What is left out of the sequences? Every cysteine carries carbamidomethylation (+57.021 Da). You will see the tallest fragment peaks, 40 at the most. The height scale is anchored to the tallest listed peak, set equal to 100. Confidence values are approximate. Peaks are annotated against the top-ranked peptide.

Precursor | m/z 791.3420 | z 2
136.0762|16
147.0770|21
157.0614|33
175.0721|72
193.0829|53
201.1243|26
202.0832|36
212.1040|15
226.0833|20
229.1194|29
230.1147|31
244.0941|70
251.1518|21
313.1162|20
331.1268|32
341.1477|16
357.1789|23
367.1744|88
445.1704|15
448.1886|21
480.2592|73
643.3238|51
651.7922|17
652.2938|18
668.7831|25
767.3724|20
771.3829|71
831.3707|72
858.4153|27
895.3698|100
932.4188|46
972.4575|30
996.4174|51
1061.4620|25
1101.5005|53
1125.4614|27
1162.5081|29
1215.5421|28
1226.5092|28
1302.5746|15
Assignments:
193.0829	y2
230.1147	b2
367.1744	b3
480.2592	b4
643.3238	b5
771.3829	b6
858.4153	b7
972.4575	b8
1101.5005	b9
1215.5421	b10
1302.5746	b11
651.7922	b11²⁺
175.0721	y2-H2O
212.1040	b2-H2O
202.0832	int(SN)
226.0833	int(NE-H2O)
244.0941	int(NE)
251.1518	int(HL)
313.1162	int(SNE-H2O)
331.1268	int(SNE)
445.1704	int(SNEN)
136.0762	immonium Y
652.2938	b11²⁺+i
Peptide: TQHLYQSNENSSSS
Chance of being right: 0.99
PTMs: none
Formula: C63H96N20O28
Error: -0.5 ppm
Matched intensity: 60%
Bond coverage: 11 of 13
Protein: Histone-lysine N-methyltransferase SETD5 (SETD5, Q9C0A6)
Specificity: one end was not made by the enzyme
Stretches of unproven order: T1-Q2

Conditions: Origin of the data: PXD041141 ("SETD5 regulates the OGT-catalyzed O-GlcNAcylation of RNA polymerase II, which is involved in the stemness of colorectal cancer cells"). Sample source (organism): Homo sapiens. Sample conditions: strain: HEK293T; material: cells, anti-FLAG immunoprecipitate (SETD5 gel band); genotype: Flag-SETD5 and OGT overexpression; treatment: Thiamet-G (OGA inhibitor); extract: anti-FLAG immunoprecipitation, in-gel tryptic digest. The proteins had been digested by trypsin. Recorded with HCD fragmentation (instrument: Orbitrap Fusion Lumos).